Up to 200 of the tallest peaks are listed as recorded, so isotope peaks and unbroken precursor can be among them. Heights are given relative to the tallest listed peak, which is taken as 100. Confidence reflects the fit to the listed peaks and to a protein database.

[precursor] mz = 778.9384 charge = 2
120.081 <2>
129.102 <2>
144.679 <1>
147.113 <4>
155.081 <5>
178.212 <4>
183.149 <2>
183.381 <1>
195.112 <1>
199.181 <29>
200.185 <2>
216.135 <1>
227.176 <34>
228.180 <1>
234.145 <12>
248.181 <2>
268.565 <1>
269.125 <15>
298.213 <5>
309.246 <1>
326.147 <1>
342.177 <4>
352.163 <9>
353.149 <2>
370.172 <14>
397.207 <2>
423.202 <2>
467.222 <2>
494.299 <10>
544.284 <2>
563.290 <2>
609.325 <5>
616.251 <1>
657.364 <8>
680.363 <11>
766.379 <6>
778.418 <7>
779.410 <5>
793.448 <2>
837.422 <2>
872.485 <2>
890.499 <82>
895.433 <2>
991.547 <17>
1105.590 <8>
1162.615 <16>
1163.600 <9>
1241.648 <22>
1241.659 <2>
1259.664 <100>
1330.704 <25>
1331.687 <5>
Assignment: LLAPGNTPIADFLSK (0.99)
Theoretical neutral mass: 1555.8610 Da
Precursor error: +0.8 ppm
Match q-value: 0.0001
Protein: RNA helicase (LOC113493794, A0A7E5VHD5)
Organism: Trichoplusia ni
Explained peaks: 120.081 (imm F) | 129.102 (y1-H2O) | 147.113 (y1) | 155.081 (int. PG) | 199.181 (a2) | 200.185 (a2 M+1) | 216.135 (y2-H2O) | 227.176 (b2) | 228.180 (b2 M+1) | 234.145 (y2) | 269.125 (int. PGN) | 298.213 (b3) | 370.172 (int. PGNT) | 397.207 (int. PIAD) | 494.299 (y4) | 609.325 (y5) | 657.364 (int. PIADFL) | 680.363 (y6) | 793.448 (y7) | 872.485 (y8-H2O) | 890.499 (y8) | 991.547 (y9) | 1105.590 (y10) | 1162.615 (y11) | 1241.648 (y12-H2O) | 1259.664 (y12) | 1330.704 (y13)

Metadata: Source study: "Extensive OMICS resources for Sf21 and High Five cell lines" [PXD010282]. Species listed for the study: Spodoptera frugiperda and Trichoplusia ni. Experimental condition: strain: High Five; material: cells; extract: tryptic peptides, high pH reversed-phase prefractionated; method: MaxQuant Andromeda peak list, HCD FTMS. Proteolytic enzyme: trypsin. Charge deconvolution was applied to those fragments whose charge was readable.